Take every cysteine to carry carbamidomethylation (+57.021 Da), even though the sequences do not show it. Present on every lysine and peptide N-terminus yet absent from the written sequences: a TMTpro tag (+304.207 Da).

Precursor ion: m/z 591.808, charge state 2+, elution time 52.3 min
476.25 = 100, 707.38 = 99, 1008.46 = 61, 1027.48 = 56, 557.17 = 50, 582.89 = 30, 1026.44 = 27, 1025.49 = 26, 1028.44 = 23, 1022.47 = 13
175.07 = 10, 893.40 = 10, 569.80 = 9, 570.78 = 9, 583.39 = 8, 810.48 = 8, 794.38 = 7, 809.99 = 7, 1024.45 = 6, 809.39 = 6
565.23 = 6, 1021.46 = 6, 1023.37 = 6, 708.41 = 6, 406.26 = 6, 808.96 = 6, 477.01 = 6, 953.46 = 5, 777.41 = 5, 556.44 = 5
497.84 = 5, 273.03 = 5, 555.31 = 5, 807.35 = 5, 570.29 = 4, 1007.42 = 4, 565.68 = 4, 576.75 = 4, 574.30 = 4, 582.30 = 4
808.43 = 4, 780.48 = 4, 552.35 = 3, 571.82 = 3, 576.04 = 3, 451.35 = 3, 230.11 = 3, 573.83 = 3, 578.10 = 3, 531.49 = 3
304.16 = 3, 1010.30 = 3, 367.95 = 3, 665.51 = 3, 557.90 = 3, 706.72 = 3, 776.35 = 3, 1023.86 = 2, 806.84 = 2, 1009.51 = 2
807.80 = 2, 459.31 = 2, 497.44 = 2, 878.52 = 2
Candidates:
1. TWDSVDR | 0.98
Molecular formula: C45[13C]7H80N12[15N]2O17
Theoretical neutral mass: 1181.6001 Da
Matched intensity: 46%
Bonds covered: 5 of 6
Protein: exo-alpha-sialidase (KY5_6912c, A0A291QJD6)
Residues: 346-352
Observed mass: 1181.601 Da
What each peak is: 476.25 y4; 707.38 b3; 1008.46 b6; 582.89 precursor-H2O(2+); 175.07 y1; 893.40 b5; 794.38 b4; 708.41 b3 M+1; 406.26 b1; 777.41 y6; 776.35 b4-H2O; 1009.51 b6 M+1

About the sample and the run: Sample origin: Streptomyces formicae. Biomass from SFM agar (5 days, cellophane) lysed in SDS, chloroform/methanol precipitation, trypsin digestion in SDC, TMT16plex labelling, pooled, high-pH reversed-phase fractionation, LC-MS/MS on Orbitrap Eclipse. The protease here was trypsin. Precursors were fragmented using CID; instrument: Orbitrap Eclipse. Fragment tolerance: 0.5 m/z.